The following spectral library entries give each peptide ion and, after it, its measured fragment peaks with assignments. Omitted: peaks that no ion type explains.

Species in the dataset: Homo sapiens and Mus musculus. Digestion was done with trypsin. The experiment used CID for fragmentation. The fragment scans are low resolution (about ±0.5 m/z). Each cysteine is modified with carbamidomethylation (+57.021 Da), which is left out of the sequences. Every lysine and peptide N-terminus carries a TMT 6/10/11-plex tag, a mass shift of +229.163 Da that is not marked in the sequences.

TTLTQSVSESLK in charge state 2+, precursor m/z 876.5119
1) 303.37 , 5 = a1
2) 331.24 , 19 = b1
3) 376.28 , 51 = y1
4) 414.43 , 9 = b2-18
5) 432.28 , 23 = b2
6) 489.45 , 19 = y2
7) 517.43 , 11 = a3
8) 527.31 , 9 = b3-18
9) 545.38 , 43 = b3
10) 576.37 , 74 = y3
11) 577.35 , 7 = y3+i
12) 628.34 , 4 = b4-18
13) 646.45 , 48 = b4
14) 705.34 , 27 = y4
15) 746.52 , 11 = a5
16) 756.43 , 16 = b5-18
17) 774.48 , 45 = b5
18) 792.41 , 99 = y5
19) 793.30 , 5 = y5+i
20) 861.49 , 48 = b6
21) 867.50 , 100 = p-18^2
22) 891.55 , 27 = y6
23) 942.59 , 38 = b7-18
24) 943.77 , 4 = b7-18+i
25) 960.64 , 41 = b7
26) 978.68 , 73 = y7
27) 1047.57 , 20 = b8
28) 1048.63 , 4 = b8+i
29) 1088.69 , 8 = y8-18
30) 1089.67 , 12 = y8-17
31) 1106.71 , 45 = y8
32) 1107.61 , 6 = y8+i
33) 1176.80 , 42 = b9
34) 1189.63 , 4 = y9-18
35) 1207.70 , 86 = y9
36) 1208.74 , 6 = y9+i
37) 1245.74 , 6 = b10-18
38) 1263.75 , 23 = b10
39) 1320.85 , 26 = y10
40) 1358.81 , 25 = b11-18
41) 1376.89 , 22 = b11
42) 1421.87 , 40 = y11
43) 1422.82 , 5 = y11+i
Confidence in the match: 99%

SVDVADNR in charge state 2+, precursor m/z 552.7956
1) 175.10 , 2 = y1
2) 272.22 , 16 = y2-17
3) 289.17 , 62 = y2 or a1
4) 531.30 , 34 = b3
5) 532.25 , 2 = b3+i
6) 544.07 , 23 = p-18^2
7) 574.23 , 26 = y5
8) 575.23 , 1 = y5+i
9) 630.35 , 5 = b4
10) 701.40 , 6 = b5
11) 816.39 , 100 = b6
12) 817.38 , 7 = b6+i
13) 930.43 , 3 = b7
Confidence in the match: 99%

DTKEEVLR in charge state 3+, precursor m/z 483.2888
1) 175.07 , 20 = y1
2) 288.28 , 4 = y2
3) 345.22 , 20 = b1
4) 387.36 , 21 = y3
5) 388.18 , 5 = y3+i
6) 402.30 , 8 = b3^2
7) 466.73 , 22 = b4^2
8) 477.46 , 24 = p-18^3
9) 501.81 , 11 = y6^2
10) 516.23 , 14 = y4
11) 531.33 , 100 = b5^2
12) 552.40 , 45 = y7^2
13) 580.89 , 88 = b6^2
14) 637.27 , 77 = b7^2
Confidence in the match: 99%

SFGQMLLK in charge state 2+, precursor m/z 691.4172
1) 317.27 , 22 = b1
2) 376.30 , 75 = y1
3) 377.14 , 6 = y1+i
4) 436.39 , 20 = a2
5) 464.32 , 14 = b2
6) 489.42 , 57 = y2
7) 521.27 , 21 = b3
8) 602.37 , 46 = y3
9) 649.53 , 32 = b4
10) 682.59 , 100 = p-18^2
11) 733.62 , 50 = y4
12) 734.69 , 8 = y4+i
13) 780.36 , 54 = b5
14) 861.50 , 26 = y5
15) 893.47 , 66 = b6
16) 918.53 , 53 = y6
17) 1006.61 , 54 = b7
18) 1065.56 , 41 = y7
19) 1066.52 , 5 = y7+i
Confidence in the match: 99%

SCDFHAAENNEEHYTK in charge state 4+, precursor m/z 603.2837
1) 376.29 , 8 = y1
2) 377.43 , 2 = y1+i
3) 389.35 , 9 = y4^2
4) 438.86 , 34 = b5^2
5) 474.17 , 12 = b6^2
6) 477.35 , 28 = y2 or b2
7) 558.19 , 24 = y12^3
8) 591.25 , 40 = b13^3
9) 592.32 , 72 = b3
10) 593.31 , 11 = b3+i
11) 632.49 , 9 = y8^2
12) 640.29 , 38 = y3
13) 641.32 , 8 = y3+i
14) 696.87 , 13 = y9^2
15) 732.35 , 29 = y10^2
16) 739.21 , 16 = b4
17) 740.22 , 6 = b4+i
18) 752.82 , 18 = b11^2
19) 758.93 , 14 = y11-18^2
20) 768.15 , 100 = y11^2
21) 777.52 , 12 = y4
22) 817.71 , 27 = b12^2
23) 836.51 , 4 = y12^2
24) 885.99 , 6 = b13^2
25) 906.45 , 3 = y5
Confidence in the match: 99%